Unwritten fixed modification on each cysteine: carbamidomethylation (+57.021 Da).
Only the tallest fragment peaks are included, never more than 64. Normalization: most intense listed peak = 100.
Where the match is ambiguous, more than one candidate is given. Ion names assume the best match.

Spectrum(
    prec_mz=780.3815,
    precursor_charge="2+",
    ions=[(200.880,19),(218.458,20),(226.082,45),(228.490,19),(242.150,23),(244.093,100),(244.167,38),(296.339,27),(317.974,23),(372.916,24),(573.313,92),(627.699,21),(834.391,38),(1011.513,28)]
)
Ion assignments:
  244.167 y2 +PK
  573.313 y5 +PMT
  834.391 y7 +NM(ox)
  244.093 b2 +EN
  226.082 b2-H2O
  242.150 int(IQ)
Candidates, best first:
  ENIQQINM(ox)PMTPK 85%
Modifications: oxidation on M8
Formula: C65H110N18O22S2
Matched intensity: 65%
From protein: Protein regulator of cytokinesis 1-like isoform X1 (LOC113495754, A0A7E5VQA7)
Residues: 676-688
Precursor neutral mass: 1558.748 Da
Residues whose order the peaks leave open: E1-N2, I3-I6, N7-M8, P9-T11, P12-K13

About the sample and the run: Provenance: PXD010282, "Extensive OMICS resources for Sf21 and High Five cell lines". Organisms in this study: Spodoptera frugiperda and Trichoplusia ni. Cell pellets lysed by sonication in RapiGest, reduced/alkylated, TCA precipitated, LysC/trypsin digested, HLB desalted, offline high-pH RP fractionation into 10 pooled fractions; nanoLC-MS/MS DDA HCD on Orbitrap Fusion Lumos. Recorded for this sample: strain: High Five; material: cells; extract: tryptic peptides, high pH reversed-phase prefractionated; method: MaxQuant Andromeda peak list, HCD FTMS. The digestion used trypsin. Where isotope peaks gave a fragment's charge, it was converted to its singly charged m/z.